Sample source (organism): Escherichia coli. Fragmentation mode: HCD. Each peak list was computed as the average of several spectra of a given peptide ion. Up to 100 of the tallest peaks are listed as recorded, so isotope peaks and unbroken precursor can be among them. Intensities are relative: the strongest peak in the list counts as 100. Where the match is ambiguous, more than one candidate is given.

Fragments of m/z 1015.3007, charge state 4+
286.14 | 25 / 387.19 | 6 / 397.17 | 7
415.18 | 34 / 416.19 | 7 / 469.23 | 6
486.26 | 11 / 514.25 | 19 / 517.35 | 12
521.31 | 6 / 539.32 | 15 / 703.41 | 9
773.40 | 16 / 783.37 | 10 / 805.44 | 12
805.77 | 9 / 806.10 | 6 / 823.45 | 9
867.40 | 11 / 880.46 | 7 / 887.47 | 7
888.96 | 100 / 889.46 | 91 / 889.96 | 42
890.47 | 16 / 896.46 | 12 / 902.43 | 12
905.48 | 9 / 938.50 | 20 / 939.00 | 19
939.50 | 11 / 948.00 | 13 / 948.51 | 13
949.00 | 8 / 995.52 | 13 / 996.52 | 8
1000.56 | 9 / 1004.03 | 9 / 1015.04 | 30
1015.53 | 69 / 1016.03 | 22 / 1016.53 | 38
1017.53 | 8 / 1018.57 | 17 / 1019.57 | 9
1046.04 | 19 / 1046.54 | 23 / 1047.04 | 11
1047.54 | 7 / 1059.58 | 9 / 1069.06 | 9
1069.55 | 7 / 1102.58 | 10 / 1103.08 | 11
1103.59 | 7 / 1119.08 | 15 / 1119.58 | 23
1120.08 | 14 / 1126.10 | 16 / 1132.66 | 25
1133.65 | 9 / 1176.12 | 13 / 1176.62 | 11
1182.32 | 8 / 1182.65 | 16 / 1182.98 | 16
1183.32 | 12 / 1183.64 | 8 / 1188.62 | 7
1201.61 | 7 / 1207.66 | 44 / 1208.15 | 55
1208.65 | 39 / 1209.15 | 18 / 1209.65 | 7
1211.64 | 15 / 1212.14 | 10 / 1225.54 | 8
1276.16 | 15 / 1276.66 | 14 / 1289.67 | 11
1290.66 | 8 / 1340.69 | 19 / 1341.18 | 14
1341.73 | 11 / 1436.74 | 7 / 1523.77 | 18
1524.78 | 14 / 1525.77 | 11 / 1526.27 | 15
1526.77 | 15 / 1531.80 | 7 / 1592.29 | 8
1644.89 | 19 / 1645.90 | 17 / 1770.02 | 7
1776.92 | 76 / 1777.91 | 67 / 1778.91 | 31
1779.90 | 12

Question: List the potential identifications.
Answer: GEVEVPVIGGHSGVTILPLLSQVPGVSFTEQEVADLTKR
Estimated probability: 99%
Close rivals: none close

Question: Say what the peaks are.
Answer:
- 286.14: b3
- 387.19: a4
- 397.17: b4-H2O
- 415.18: b4
- 416.19: b4 isotope
- 486.26: a5
- 514.25: b5
- 517.35: y4
- 539.32: internal PLLSQ
- 703.41: y6
- 805.44: y22+++
- 805.77: y22+++ isotope
- 806.10: y22+++ 2nd isotope
- 823.45: b8
- 888.96: y16++
- 889.46: y16++ isotope
- 889.96: y16++ 2nd isotope
- 890.47: y16++ 3rd isotope
- 938.50: y17++
- 939.00: y17++ isotope
- 939.50: y17++ 2nd isotope
- 1046.04: y19++
- 1046.54: y19++ isotope
- 1047.04: y19++ 2nd isotope
- 1047.54: y19++ 3rd isotope
- 1059.58: y9
- 1102.58: y20++
- 1103.08: y20++ isotope
- 1103.59: y20++ 2nd isotope
- 1182.32: y34+++
- 1182.65: y34+++ isotope
- 1182.98: y34+++ 2nd isotope
- 1183.32: y34+++ 3rd isotope
- 1188.62: y10
- 1207.66: y22++
- 1208.15: y22++ isotope
- 1208.65: y22++ 2nd isotope
- 1209.15: y22++ 3rd isotope
- 1289.67: y11
- 1290.66: y11 isotope
- 1436.74: y12
- 1523.77: y13
- 1524.78: y13 isotope
- 1525.77: y13 2nd isotope
- 1526.77: y13 3rd isotope
- 1531.80: b16
- 1644.89: b17
- 1645.90: b17 isotope
- 1776.92: y16
- 1777.91: y16 isotope
- 1778.91: y16 2nd isotope
- 1779.90: y16 3rd isotope